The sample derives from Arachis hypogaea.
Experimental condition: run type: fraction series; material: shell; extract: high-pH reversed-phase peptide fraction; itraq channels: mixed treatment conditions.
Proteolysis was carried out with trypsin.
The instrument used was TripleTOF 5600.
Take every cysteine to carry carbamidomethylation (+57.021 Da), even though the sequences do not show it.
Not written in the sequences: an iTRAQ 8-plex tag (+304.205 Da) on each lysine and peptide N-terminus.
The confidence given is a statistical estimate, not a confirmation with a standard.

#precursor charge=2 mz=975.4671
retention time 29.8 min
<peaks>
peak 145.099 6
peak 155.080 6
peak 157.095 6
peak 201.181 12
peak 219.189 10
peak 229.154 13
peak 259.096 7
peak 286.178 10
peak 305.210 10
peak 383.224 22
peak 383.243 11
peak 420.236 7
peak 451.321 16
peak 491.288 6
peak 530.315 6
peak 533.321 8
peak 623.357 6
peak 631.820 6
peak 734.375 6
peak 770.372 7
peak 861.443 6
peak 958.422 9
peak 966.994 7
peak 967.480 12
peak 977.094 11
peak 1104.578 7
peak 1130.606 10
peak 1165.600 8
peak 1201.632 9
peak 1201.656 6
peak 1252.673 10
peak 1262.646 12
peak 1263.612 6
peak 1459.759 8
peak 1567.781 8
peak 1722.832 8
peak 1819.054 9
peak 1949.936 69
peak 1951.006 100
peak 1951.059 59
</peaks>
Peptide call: WNEQREN(+0.98)GTFPGPL (0.40)
Assignments:
mz,ion
229.15,y2
286.18,y3
305.21,whole tag
383.22,y4
491.29,b1
734.38,b3